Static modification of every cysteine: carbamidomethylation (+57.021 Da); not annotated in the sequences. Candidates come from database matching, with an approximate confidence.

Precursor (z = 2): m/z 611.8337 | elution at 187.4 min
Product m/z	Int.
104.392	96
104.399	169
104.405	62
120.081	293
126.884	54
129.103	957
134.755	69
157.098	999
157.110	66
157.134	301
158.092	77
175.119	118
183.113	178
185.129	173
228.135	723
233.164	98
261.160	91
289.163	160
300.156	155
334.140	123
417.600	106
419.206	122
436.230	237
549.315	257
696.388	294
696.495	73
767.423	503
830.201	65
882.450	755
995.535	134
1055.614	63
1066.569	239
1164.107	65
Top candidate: GVAIDAFIFGGR, 0.99
Modified residues: none | Formula: C57H87N15O15 | Monoisotopic mass: 1221.6506 Da | Error: +1.8 ppm | Explained intensity: 87% | Bond coverage: 9 of 11 | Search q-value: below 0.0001 | Protein's organism: Bordetella bronchiseptica | Neutral mass: 1221.653 Da | Order not fixed by the main ion series: G1-V2
Peak annotations: F immonium = 120.081; a2 = 129.103; b2 = 157.098; y1-H2O = 157.110; AI-CO internal = 157.134; y1-NH3 = 158.092; y1 = 175.119; AI internal = 185.129; b3 = 228.135; FI-CO internal = 233.164; FI internal = 261.160; y3 = 289.163; AID internal = 300.156; DAF internal = 334.140; y4-NH3 = 419.206; y4 = 436.230; y5 = 549.315; y6 = 696.388; y7 = 767.423; y8 = 882.450; y9 = 995.535; y10 = 1066.569

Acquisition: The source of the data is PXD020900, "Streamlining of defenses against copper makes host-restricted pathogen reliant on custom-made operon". Taxon: Bordetella bronchiseptica. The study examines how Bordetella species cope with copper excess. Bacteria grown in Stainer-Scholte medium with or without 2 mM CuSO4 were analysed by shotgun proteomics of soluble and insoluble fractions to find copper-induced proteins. Sample conditions: material: cells; medium: Stainer-Scholte medium. Peptides were generated by digestion with trypsin. The instrument used was Q Exactive.